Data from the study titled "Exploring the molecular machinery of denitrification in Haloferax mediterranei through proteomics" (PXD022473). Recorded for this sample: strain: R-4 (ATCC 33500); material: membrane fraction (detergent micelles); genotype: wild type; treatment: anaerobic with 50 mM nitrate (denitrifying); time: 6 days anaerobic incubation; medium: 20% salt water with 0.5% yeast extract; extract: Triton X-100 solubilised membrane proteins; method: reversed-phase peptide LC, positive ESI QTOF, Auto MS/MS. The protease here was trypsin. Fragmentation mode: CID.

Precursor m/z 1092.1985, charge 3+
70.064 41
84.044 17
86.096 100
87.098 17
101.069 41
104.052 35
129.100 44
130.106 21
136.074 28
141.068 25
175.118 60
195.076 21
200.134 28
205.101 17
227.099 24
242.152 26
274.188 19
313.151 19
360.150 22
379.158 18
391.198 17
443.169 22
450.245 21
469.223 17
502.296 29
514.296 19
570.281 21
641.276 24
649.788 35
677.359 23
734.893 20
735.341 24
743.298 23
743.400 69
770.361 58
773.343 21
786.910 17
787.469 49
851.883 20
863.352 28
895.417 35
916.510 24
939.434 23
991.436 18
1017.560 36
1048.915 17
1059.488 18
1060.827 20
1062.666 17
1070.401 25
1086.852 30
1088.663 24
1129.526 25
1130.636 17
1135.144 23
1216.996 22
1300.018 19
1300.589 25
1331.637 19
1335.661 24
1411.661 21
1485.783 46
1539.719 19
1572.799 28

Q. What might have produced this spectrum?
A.
#1 LYNSAKPYDMDIQYSPEELTEATLEVVR (prob. 0.99)

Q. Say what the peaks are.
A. 175.12 y1 +R, 274.19 y2 +V, 502.30 y4 +EV, 787.47 y7 +ATL, 916.51 y8 +E, 1017.56 y9 +T, 1130.64 y10 +L, 1485.78 y13 +PEE, 743.40 y13²⁺, 1572.80 y14 +S, 786.91 y14²⁺, 391.20 b3 +LYN, 677.36 b6 +SAK, 649.79 b11²⁺, 1411.66 b12 +I, 1539.72 b13 +Q, 770.36 b13²⁺, 851.88 b14²⁺ +Y, 895.42 b15²⁺ +S, 1129.53 b19²⁺, 450.25 y8-NH3²⁺, 734.89 y13-NH3²⁺, 641.28 b11-NH3²⁺, 242.15 int. IQ, 570.28 int. PEELT, 70.06 P immonium, 84.04 E-H2O immonium, 86.10 L/I immonium, 104.05 M immonium, 136.07 Y immonium, 87.10 L/I immonium 13C

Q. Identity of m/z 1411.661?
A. Identity of m/z 1411.661: b12 - the first 12 residues (LYNSAKPYDMDI), charge 1+.

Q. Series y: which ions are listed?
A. y1, y2, y4, y7, y8, y9, y10, y13 and y14.